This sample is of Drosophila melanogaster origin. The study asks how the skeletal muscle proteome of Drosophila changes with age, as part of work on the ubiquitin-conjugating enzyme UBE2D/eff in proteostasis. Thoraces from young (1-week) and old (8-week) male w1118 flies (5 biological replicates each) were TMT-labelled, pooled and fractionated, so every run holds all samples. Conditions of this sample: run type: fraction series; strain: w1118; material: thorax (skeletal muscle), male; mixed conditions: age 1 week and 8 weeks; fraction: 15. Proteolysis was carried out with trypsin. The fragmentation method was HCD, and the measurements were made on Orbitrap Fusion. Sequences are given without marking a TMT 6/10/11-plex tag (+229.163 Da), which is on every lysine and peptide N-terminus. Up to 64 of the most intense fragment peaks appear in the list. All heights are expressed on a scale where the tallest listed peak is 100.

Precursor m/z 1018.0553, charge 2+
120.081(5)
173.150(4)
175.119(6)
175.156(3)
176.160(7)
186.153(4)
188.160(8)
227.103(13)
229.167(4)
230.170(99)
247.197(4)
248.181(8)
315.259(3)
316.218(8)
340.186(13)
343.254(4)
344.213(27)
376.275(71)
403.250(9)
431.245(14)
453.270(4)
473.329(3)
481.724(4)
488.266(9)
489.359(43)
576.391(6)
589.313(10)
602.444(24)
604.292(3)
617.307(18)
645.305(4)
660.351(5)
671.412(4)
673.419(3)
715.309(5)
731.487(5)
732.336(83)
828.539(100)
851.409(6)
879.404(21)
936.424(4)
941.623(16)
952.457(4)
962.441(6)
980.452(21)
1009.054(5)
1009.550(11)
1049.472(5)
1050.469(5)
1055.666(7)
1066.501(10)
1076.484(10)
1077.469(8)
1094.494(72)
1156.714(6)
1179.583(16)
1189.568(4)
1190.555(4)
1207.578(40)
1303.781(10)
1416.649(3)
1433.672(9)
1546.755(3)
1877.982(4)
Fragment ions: y1 +K 376.275; y2 +L 489.359; y3 +I 602.444; y4 +E 731.487; y5 +P 828.539; y6 +L 941.623; y7 +N 1055.666; y8 +T 1156.714; y9 +F 1303.781; b1 +N 344.213; b2 +S 431.245; b3 +G 488.266; b4 +E 617.307; b5 +D 732.336; b6 +F 879.404; b7 +T 980.452; b8 +N 1094.494; b9 +L 1207.578; b11 +PE 1433.672; b12 +I 1546.755; b5-NH3 715.309; b7-H2O 962.441; b8-H2O 1076.484; b8-NH3 1077.469; b9-H2O 1189.568; b9-NH3 1190.555; b11-NH3 1416.649; a1 316.218; a2 403.250; a4 589.313; a6 851.409; a7 952.457; a8 1066.501; a9 1179.583; parent-H2O^2 1009.054; parent-NH3^2 1009.550; internal PE 227.103; internal LPE 340.186; internal LPEI 453.270; immonium F 120.081; cleaved tag 230.170
ID: NSGEDFTNLPEILK (confident)
Modified residues: only the fixed ones | Calculated mass: 2034.1039 Da | Precursor mass error: -3.9 ppm | Explained intensity: 89% | Bonds covered: 13 of 13 | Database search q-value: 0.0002 | Organism: Drosophila melanogaster | Residues the ladder does not order: none